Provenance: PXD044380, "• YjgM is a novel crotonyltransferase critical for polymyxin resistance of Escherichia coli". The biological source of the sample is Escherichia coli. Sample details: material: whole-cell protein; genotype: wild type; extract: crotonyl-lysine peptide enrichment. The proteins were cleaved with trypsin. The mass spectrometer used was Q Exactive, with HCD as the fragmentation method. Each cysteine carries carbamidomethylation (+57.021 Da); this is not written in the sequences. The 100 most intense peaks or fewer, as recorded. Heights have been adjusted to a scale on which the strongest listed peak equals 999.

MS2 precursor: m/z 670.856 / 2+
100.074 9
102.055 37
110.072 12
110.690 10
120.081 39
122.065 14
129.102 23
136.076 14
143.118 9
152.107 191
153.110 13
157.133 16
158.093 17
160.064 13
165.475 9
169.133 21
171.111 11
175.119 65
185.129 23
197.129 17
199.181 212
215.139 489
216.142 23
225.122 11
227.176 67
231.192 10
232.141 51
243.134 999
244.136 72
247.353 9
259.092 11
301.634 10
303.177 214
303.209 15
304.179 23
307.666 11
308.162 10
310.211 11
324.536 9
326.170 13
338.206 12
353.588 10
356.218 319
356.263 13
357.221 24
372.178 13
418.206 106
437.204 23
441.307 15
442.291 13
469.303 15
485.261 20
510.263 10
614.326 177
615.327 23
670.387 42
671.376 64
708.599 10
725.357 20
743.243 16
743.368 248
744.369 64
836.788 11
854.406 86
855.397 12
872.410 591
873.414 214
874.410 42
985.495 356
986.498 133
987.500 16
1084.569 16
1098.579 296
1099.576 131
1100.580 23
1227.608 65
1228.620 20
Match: IELIEEK[Crotonyl]DAGR
Probability correct: 99%
Competing matches: none
Cleavages seen: 9 of 10 | Taxon: Escherichia coli | Precursor neutral mass: 1339.697 Da | Stretches of unproven order: I1-E2
Fragment ions: 175.119 is y1, 232.141 is y2, 303.177 is y3, 418.206 is y4, 614.326 is y5, 307.666 is y5++, 743.368 is y6, 872.410 is y7, 985.495 is y8, 1098.579 is y9, 243.134 is b2, 356.218 is b3, 469.303 is b4, 158.093 is y1-NH3, 725.357 is y6-H2O, 854.406 is y7-H2O, 225.122 is b2-H2O, 338.206 is b3-H2O, 215.139 is a2, 441.307 is a4, 199.181 is internal LI-CO, 227.176 is internal LI, 259.092 is internal EE, 308.162 is internal EK[Crotonyl]-H2O, 326.170 is internal EK[Crotonyl], 372.178 is internal IEE, 485.261 is internal ELIE, 102.055 is immonium E, 216.142 is a2 isotope, 244.136 is b2 isotope, 304.179 is y3 isotope, 357.221 is b3 isotope, 615.327 is y5 isotope, 744.369 is y6 isotope, 873.414 is y7 isotope, 874.410 is y7 2nd isotope, 986.498 is y8 isotope, 987.500 is y8 2nd isotope, 1099.576 is y9 isotope, 1100.580 is y9 2nd isotope